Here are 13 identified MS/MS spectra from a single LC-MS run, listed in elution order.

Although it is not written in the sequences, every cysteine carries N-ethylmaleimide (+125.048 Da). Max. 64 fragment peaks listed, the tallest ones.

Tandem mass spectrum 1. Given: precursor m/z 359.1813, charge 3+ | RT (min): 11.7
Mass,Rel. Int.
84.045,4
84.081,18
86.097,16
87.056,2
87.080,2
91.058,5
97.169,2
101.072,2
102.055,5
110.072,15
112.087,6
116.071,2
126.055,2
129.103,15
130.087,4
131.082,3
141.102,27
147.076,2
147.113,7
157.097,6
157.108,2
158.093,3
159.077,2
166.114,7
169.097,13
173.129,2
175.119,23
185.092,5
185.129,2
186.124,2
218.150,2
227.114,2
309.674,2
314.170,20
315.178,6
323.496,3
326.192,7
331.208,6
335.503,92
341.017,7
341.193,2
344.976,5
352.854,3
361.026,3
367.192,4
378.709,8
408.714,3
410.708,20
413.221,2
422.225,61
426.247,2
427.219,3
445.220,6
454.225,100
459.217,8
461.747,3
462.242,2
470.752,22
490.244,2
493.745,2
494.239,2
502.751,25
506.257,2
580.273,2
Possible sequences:
* APSSSRPM[+15.9949]AR: 0.99
Backbone bonds with an ion: 6 of 9; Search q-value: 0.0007; Order not shown by the fragments: S5-R6, P7-A9
Explained peaks: immonium R-NH3 at 112.087, a2 at 141.102, y1-H2O at 157.108, y1-NH3 at 158.093, b2 at 169.097, y1 at 175.119, y9+++ at 335.503, internal SRP at 341.193, y6++ at 367.192, y7-CH4SO++ at 378.709, y7++ at 410.708, y8-CH4SO++ at 422.225, y4-CH4SO at 426.247, y8-H2O++ at 445.220, y8++ at 454.225, y9-CH4SO++ at 470.752, y4 at 490.244, y9-H2O++ at 493.745, y9-NH3++ at 494.239, y9++ at 502.751

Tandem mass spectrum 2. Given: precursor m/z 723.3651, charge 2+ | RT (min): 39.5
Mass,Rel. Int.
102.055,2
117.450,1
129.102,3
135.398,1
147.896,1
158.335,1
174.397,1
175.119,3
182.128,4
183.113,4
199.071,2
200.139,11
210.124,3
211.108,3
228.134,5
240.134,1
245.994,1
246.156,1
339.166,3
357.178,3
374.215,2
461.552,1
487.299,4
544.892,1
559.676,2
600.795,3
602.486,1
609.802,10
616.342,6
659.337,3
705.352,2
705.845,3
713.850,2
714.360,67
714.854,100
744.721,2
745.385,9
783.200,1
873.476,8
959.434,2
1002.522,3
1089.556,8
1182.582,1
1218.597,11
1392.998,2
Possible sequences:
* QVESEKEELQAR: 0.99
Backbone bonds with an ion: 11 of 11; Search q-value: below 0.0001; From protein: Golgin-245 (Golgin245, Q9W1R3); Order not shown by the fragments: none
Explained peaks: immonium E at 102.055, y1 at 175.119, a2 at 200.139, b2-H2O at 210.124, b2-NH3 at 211.108, b2 at 228.134, y2 at 246.156, b3-H2O at 339.166, b3 at 357.178, y3 at 374.215, y4 at 487.299, b10++ at 600.795, y10++ at 609.802, y5 at 616.342, y11++ at 659.337, p-H2O++ at 714.360, p-NH3++ at 714.854, y6 at 745.385, y7 at 873.476, b8 at 959.434, y8 at 1002.522, y9 at 1089.556, y10 at 1218.597

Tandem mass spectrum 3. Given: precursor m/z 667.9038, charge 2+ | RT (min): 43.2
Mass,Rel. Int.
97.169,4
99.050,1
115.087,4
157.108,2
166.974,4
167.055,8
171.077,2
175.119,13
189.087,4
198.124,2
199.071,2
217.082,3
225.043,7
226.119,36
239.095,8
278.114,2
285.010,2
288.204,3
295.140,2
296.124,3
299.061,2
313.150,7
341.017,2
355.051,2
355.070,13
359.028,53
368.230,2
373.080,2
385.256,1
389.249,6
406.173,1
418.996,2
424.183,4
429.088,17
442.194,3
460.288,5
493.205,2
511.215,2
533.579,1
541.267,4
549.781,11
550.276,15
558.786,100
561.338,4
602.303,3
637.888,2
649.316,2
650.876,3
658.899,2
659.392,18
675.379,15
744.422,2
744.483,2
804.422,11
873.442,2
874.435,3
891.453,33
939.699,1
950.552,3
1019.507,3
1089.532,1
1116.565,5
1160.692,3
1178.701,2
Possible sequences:
* RGPQAQIAKPIR: 0.90
Backbone bonds with an ion: 5 of 11; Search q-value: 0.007; From protein: Kinesin heavy chain (Khc, P17210); Order not shown by the fragments: P3-K9
Explained peaks: y1-H2O at 157.108, y1 at 175.119, y2 at 288.204, y3-NH3 at 368.230, y3 at 385.256, y10++ at 561.338, p-H2O++ at 658.899, p-NH3++ at 659.392, b9 at 950.552, b11 at 1160.692, y11 at 1178.701
Another precursor seems to contribute: ESPQSENTATLR/2 at m/z 666.82, with b2 at 217.082, y3 at 389.249, b4 at 442.194, y4 at 460.288, y6 at 675.379, y7 at 804.422, y8 at 891.453, y9 at 1019.507, y10 at 1116.565

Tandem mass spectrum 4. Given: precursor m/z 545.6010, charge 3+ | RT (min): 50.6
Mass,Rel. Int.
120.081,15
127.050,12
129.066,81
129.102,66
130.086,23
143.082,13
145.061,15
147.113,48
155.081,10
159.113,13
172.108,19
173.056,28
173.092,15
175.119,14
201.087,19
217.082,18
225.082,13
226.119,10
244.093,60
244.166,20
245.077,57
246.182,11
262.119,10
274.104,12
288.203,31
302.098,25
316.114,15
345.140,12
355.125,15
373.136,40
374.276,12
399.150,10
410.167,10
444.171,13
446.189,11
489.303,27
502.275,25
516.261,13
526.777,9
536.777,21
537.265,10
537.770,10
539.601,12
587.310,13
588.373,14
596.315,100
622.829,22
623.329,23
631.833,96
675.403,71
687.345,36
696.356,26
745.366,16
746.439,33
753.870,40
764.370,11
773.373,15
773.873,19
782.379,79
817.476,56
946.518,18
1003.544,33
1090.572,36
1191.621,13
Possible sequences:
* AGDEATSGEAASVDKVK: 0.99
Backbone bonds with an ion: 16 of 16; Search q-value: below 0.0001; From protein: Centrosome-associated zinc finger protein Cp190 (Cp190, Q24478); Order not shown by the fragments: none
Explained peaks: internal SG-H2O at 127.050, b2 at 129.066, y1-H2O at 129.102, y1-NH3 at 130.086, internal AA at 143.082, internal SG at 145.061, y1 at 147.113, internal AT-H2O at 155.081, internal GD at 173.056, internal AT at 173.092, internal EA at 201.087, internal DE-CO at 217.082, b3 at 244.093, internal DE at 245.077, y2 at 246.182, internal SGE at 274.104, internal GDE at 302.098, internal DEA at 316.114, a4 at 345.140, b4-H2O at 355.125, b4 at 373.136, y3 at 374.276, b5 at 444.171, y4 at 489.303, y10++ at 502.275, p-H2O+++ at 539.601, y12-H2O++ at 587.310, y5 at 588.373, y12++ at 596.315, y13-H2O++ at 622.829, y13-H2O++ iso1 at 623.329, y13++ at 631.833, y6 at 675.403, y14-H2O++ at 687.345, y14++ at 696.356, y7 at 746.439, y15++ at 753.870, y16-H2O++ at 773.373, y16-NH3++ at 773.873, y16++ at 782.379, y8 at 817.476, y9 at 946.518, y10 at 1003.544, y11 at 1090.572, y12 at 1191.621

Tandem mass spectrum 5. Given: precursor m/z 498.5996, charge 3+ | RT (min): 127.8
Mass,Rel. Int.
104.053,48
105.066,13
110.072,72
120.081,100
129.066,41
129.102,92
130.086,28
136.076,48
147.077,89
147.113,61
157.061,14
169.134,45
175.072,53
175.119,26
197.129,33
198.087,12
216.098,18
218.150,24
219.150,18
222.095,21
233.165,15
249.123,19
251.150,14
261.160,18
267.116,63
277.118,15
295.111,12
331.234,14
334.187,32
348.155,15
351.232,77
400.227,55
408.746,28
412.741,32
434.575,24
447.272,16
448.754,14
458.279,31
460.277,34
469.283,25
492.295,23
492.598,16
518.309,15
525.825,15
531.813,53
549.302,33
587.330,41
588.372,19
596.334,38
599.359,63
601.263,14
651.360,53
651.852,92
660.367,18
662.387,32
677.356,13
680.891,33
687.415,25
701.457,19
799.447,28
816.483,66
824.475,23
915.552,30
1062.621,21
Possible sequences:
* SSQEFVDLKELAK: 0.99
Backbone bonds with an ion: 11 of 12; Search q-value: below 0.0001; From protein: LD34181p (SA1, Q9VM62); Order not shown by the fragments: none
Explained peaks: immonium F at 120.081, y1-H2O at 129.102, y1-NH3 at 130.086, a2 at 147.077, y1 at 147.113, b2-H2O at 157.061, b2 at 175.072, internal SQ-H2O at 198.087, internal SQ at 216.098, y2 at 218.150, internal EF-CO at 249.123, internal EF at 277.118, y3 at 331.234, y6++ at 351.232, y7++ at 408.746, y8++ at 458.279, y4 at 460.277, p-H2O+++ at 492.598, y9++ at 531.813, y10-H2O++ at 587.330, y5 at 588.372, y10++ at 596.334, y11-H2O++ at 651.360, y11-NH3++ at 651.852, y11++ at 660.367, y6 at 701.457, y7 at 816.483, y8 at 915.552, y9 at 1062.621

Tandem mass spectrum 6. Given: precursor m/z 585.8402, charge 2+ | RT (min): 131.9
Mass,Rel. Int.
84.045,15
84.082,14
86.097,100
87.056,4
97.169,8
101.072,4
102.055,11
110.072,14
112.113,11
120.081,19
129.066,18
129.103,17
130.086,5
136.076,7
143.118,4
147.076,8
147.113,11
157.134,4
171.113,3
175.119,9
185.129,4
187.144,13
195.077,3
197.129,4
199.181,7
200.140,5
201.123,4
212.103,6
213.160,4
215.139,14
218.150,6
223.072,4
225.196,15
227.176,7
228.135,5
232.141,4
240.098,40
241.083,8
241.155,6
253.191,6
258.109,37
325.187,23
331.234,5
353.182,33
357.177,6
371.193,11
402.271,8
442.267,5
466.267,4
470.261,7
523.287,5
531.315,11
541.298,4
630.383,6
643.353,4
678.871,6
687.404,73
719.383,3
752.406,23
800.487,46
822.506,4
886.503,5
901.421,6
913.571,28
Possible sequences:
* EQILGVEALAK: 0.99
Backbone bonds with an ion: 9 of 10; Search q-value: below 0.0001; Order not shown by the fragments: E1-Q2
Explained peaks: immonium E-H2O at 84.045, immonium K-NH3 at 84.082, immonium L/I at 86.097, immonium Q at 101.072, a1 at 102.055, y1-H2O at 129.103, y1-NH3 at 130.086, internal LG-CO at 143.118, y1 at 147.113, internal AL-CO at 157.134, internal LG at 171.113, internal AL at 185.129, internal IL-CO at 199.181, y2-H2O at 200.140, y2-NH3 at 201.123, y2 at 218.150, internal IL at 227.176, b2-H2O at 240.098, b2-NH3 at 241.083, b2 at 258.109, y3 at 331.234, b3-H2O at 353.182, internal GVEA at 357.177, b3 at 371.193, y4 at 402.271, b4-H2O at 466.267, b5-H2O at 523.287, y5 at 531.315, b5 at 541.298, y6 at 630.383, y7 at 687.404, y8 at 800.487, y9 at 913.571

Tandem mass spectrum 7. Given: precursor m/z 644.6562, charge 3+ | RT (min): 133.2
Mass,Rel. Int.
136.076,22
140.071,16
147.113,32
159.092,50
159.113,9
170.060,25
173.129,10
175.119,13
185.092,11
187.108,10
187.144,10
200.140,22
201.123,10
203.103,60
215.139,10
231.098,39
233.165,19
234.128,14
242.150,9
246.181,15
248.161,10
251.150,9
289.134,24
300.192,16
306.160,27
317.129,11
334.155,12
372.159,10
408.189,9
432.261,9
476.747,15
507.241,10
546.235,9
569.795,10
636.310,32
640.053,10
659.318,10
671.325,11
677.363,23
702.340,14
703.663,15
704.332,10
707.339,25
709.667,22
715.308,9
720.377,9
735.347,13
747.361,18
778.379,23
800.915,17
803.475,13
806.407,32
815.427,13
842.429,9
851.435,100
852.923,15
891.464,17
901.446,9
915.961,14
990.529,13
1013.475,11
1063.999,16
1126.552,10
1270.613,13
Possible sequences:
* TETVRPCTIESSAWVK: 0.99
Backbone bonds with an ion: 9 of 15; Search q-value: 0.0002; From protein: carnitine O-palmitoyltransferase (whd, Q9V3K9); Order not shown by the fragments: V4-T8, S11-A13
Explained peaks: y1 at 147.113, immonium W at 159.092, a2 at 203.103, b2 at 231.098, y2 at 246.181, y3 at 432.261, b8++ at 507.241, y6 at 677.363, y13++ at 800.915, y7 at 806.407, y14-H2O++ at 842.429, y14++ at 851.435, y15++ at 915.961, b8 at 1013.475, b9 at 1126.552

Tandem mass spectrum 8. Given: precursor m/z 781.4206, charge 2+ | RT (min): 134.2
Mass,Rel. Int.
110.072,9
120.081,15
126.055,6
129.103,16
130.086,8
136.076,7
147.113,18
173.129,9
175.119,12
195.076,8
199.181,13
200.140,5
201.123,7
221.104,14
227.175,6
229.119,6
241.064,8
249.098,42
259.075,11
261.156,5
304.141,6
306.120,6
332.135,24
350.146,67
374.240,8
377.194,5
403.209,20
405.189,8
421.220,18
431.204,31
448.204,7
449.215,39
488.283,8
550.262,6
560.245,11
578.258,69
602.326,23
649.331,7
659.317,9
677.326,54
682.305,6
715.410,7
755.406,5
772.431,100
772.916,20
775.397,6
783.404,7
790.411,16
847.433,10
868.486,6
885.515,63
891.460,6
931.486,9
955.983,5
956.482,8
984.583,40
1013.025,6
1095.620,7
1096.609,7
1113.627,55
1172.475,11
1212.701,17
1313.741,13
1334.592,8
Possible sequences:
* [-17.0265]-QHTVEVLGLNNNLK: 0.99
Backbone bonds with an ion: 11 of 13; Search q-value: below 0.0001; From protein: Protein virilizer (vir, Q9W1R5); Order not shown by the fragments: Q1-H2, N12-L13
Explained peaks: immonium H at 110.072, y1-H2O at 129.103, y1-NH3 at 130.086, y1 at 147.113, internal TV-CO at 173.129, internal TV at 201.123, a2 at 221.104, internal VE at 229.119, b2 at 249.098, b3-H2O at 332.135, b3 at 350.146, y3 at 374.240, a4 at 421.220, b4-H2O at 431.204, b4 at 449.215, y4 at 488.283, a5 at 550.262, b5-H2O at 560.245, b5 at 578.258, y5 at 602.326, a6 at 649.331, b6-H2O at 659.317, b6 at 677.326, y6 at 715.410, y7-NH3 at 755.406, y7 at 772.431, b7 at 790.411, b8 at 847.433, y8-NH3 at 868.486, y8 at 885.515, y9 at 984.583, y10-H2O at 1095.620, y10-NH3 at 1096.609, y10 at 1113.627, y11 at 1212.701, y12 at 1313.741

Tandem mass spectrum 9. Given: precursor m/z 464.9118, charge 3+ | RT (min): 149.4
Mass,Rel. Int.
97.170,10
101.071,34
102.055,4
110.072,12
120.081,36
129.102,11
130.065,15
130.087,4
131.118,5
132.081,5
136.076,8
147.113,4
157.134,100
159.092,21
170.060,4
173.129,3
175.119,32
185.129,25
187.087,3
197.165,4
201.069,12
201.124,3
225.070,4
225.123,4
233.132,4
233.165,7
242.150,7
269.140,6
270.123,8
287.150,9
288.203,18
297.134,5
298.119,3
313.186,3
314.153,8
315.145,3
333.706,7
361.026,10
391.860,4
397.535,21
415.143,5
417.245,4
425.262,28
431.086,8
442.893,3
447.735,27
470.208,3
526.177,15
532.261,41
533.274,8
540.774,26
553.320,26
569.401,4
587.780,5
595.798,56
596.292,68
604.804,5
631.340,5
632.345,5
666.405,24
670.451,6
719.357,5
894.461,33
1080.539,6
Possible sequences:
* ALQWCLQHLR: 0.99
Backbone bonds with an ion: 8 of 9; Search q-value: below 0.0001; From protein: tRNA (32-2'-O)-methyltransferase regulator THADA (THADA, Q9VWB9); Order not shown by the fragments: A1-L2
Explained peaks: immonium Q at 101.071, immonium H at 110.072, a2 at 157.134, immonium W at 159.092, y1 at 175.119, b2 at 185.129, internal LQ at 242.150, internal QW-CO at 287.150, y2 at 288.203, b3 at 313.186, internal QW at 315.145, y5++ at 333.706, internal WC at 415.143, y3 at 425.262, y6++ at 447.735, internal CLQ at 470.208, y7-NH3++ at 532.261, y7++ at 540.774, y4 at 553.320, y8-NH3++ at 596.292, y8++ at 604.804, y5 at 666.405, y6 at 894.461, y7 at 1080.539

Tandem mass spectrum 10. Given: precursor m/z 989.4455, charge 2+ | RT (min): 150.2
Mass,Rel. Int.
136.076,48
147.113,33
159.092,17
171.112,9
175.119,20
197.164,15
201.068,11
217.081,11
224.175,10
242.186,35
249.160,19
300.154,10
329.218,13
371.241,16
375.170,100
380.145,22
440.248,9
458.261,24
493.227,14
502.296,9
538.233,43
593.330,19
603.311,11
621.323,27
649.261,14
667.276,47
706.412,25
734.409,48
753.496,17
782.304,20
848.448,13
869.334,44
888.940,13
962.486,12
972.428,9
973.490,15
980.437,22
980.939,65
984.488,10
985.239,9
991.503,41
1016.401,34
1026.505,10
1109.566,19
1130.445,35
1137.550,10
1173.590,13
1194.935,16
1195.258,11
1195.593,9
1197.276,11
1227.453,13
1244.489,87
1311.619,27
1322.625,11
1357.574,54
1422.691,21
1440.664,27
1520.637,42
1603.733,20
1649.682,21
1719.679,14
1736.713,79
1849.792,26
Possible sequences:
* KLSEYINNFSDEYCK: 0.99
Backbone bonds with an ion: 14 of 14; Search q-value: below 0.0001; Order not shown by the fragments: none
Explained peaks: immonium Y at 136.076, y1 at 147.113, internal SE at 217.081, b2-H2O at 224.175, b2 at 242.186, b3 at 329.218, y2 at 375.170, internal SEY at 380.145, b4-H2O at 440.248, b4 at 458.261, internal LSEY at 493.227, y3 at 538.233, a5 at 593.330, b5-H2O at 603.311, b5 at 621.323, y4-H2O at 649.261, y4 at 667.276, a6 at 706.412, b6 at 734.409, y5 at 782.304, b7 at 848.448, y6 at 869.334, b8 at 962.486, p-H2O++ at 980.437, p-NH3++ at 980.939, y7 at 1016.401, b9 at 1109.566, y8 at 1130.445, y9-NH3 at 1227.453, y9 at 1244.489, b11 at 1311.619, y10 at 1357.574, b12 at 1440.664, y11 at 1520.637, b13 at 1603.733, y12 at 1649.682, y13-NH3 at 1719.679, y13 at 1736.713, y14 at 1849.792

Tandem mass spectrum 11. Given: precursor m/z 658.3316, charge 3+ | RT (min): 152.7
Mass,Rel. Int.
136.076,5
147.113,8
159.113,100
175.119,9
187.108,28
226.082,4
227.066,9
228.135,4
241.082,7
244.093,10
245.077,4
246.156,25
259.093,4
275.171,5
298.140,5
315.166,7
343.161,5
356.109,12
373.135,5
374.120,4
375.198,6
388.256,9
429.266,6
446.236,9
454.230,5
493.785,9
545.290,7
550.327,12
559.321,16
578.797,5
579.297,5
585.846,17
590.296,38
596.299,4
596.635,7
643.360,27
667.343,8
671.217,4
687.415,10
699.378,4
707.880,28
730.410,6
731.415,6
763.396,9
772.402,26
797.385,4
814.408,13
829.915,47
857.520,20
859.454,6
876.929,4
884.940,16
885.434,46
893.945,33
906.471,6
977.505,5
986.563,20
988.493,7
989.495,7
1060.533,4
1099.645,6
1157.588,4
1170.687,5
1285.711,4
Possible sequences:
* SVQDEEDALEGLKLAEAR: 0.99
Backbone bonds with an ion: 15 of 17; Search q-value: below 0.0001; From protein: Structural maintenance of chromosomes protein (SMC1, Q9VCD8); Order not shown by the fragments: S1-V2, G11-L12
Explained peaks: a2 at 159.113, y1 at 175.119, b2 at 187.108, internal DE-H2O at 227.066, internal VQ at 228.135, internal EE-H2O at 241.082, internal QD at 244.093, internal DE at 245.077, y2 at 246.156, internal EE at 259.093, b3-NH3 at 298.140, b3 at 315.166, internal VQD at 343.161, internal DEE-H2O at 356.109, internal QDE at 373.135, internal DEE at 374.120, y3 at 375.198, y8++ at 429.266, y4 at 446.236, y9++ at 493.785, y10++ at 550.327, y5 at 559.321, y11++ at 585.846, y16+++ at 596.299, y16+++ iso1 at 596.635, y12++ at 643.360, y6 at 687.415, y13++ at 707.880, y14-H2O++ at 763.396, y14++ at 772.402, y15++ at 829.915, y8 at 857.520, y16-H2O++ at 884.940, y16-NH3++ at 885.434, y16++ at 893.945, y9 at 986.563, y10 at 1099.645, y11 at 1170.687, y12 at 1285.711
Another precursor seems to contribute: VPENINFPAEEENVLQK/3 at m/z 657.33, with y1 at 147.113, y2 at 275.171, y3 at 388.256, b6 at 667.343, y6 at 730.410, b7 at 814.408, y7 at 859.454, y8 at 988.493

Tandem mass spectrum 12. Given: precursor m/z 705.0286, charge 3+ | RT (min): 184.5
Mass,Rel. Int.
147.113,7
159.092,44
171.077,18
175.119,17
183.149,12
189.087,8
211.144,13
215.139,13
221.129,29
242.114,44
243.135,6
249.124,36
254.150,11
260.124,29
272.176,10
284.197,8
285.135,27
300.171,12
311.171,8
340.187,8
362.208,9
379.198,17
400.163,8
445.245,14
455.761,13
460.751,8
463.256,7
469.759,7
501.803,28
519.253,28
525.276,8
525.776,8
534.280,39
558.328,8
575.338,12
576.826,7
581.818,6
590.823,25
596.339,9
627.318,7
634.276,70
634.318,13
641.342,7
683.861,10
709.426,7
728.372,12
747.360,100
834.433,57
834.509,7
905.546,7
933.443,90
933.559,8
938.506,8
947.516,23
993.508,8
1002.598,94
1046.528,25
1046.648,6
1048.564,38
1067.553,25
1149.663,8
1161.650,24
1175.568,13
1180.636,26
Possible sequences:
* FHDKISPLELWLDNTER: 0.99
Backbone bonds with an ion: 11 of 16; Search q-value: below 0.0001; From protein: Short stop, isoform H (shot, A1Z9J3); Order not shown by the fragments: F1-H2, K4-I5, P7-L8, N14-E16
Explained peaks: immonium W at 159.092, y1 at 175.119, internal PL-CO at 183.149, internal PL at 211.144, internal LE-CO at 215.139, internal LE at 243.135, internal LW-CO at 272.176, b2 at 285.135, internal LW at 300.171, internal PLE at 340.187, b3 at 400.163, b8-H2O++ at 460.751, b8++ at 469.759, y4 at 519.253, b9-H2O++ at 525.276, b9-H2O++ iso1 at 525.776, b9++ at 534.280, b10-H2O++ at 581.818, b10++ at 590.823, y5 at 634.276, b5 at 641.342, b11++ at 683.861, b6 at 728.372, y6 at 747.360, y7 at 933.443, b8 at 938.506, y8 at 1046.528, b9 at 1067.553, y9 at 1175.568, b10 at 1180.636
Another precursor seems to contribute: TSAFPASQLVIFK/2 at m/z 704.90, with y1 at 147.113, b2 at 189.087, b3 at 260.124, y7 at 834.509, y8 at 905.546, y9 at 1002.598, y10 at 1149.663

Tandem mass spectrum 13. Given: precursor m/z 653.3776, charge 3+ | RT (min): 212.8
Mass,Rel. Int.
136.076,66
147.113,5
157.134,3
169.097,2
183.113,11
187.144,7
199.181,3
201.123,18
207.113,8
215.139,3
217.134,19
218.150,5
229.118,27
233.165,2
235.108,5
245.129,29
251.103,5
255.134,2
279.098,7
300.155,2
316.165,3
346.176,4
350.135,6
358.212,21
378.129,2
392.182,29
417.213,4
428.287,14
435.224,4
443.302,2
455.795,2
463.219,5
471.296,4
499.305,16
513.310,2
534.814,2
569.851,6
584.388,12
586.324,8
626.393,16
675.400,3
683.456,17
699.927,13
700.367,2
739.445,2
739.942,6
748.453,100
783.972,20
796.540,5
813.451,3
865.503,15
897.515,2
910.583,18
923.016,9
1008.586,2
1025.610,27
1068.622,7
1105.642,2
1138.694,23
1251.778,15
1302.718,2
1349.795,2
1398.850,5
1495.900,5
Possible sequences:
* LDYAPFLLDNIVRPLAK: 0.99
Backbone bonds with an ion: 15 of 16; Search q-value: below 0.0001; From protein: Replication factor C subunit 1 (Gnf1, P35600); Order not shown by the fragments: P14-L15
Explained peaks: immonium Y at 136.076, y1 at 147.113, internal AP at 169.097, a2 at 201.123, internal YA-CO at 207.113, internal PF-CO at 217.134, y2 at 218.150, b2 at 229.118, internal YA at 235.108, internal PF at 245.129, internal DY-CO at 251.103, internal DY at 279.098, internal APF at 316.165, internal DYA at 350.135, internal PFL at 358.212, b3 at 392.182, y4 at 428.287, a4 at 435.224, y8++ at 455.795, b4 at 463.219, internal PFLL at 471.296, y9++ at 513.310, y10++ at 569.851, y5 at 584.388, internal PFLLD at 586.324, y11++ at 626.393, y6 at 683.456, y12++ at 699.927, internal PFLLDN at 700.367, y13-H2O++ at 739.445, y13-NH3++ at 739.942, y13++ at 748.453, y14++ at 783.972, y7 at 796.540, y15++ at 865.503, y8 at 910.583, y16++ at 923.016, y9-NH3 at 1008.586, y9 at 1025.610, y10 at 1138.694, y11 at 1251.778, y12 at 1398.850, y13 at 1495.900

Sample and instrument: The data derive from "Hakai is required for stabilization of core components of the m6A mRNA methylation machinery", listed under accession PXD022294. Sample origin: Drosophila melanogaster. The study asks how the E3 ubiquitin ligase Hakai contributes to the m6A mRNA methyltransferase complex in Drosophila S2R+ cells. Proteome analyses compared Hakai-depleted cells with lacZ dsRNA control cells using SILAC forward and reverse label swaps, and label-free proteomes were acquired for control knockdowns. Conditions of this sample: strain: S2R+; material: cells; genotype: control knockdown (lacZ dsRNA). Proteins were cut into peptides with trypsin. Acquired on Q Exactive Plus with HCD.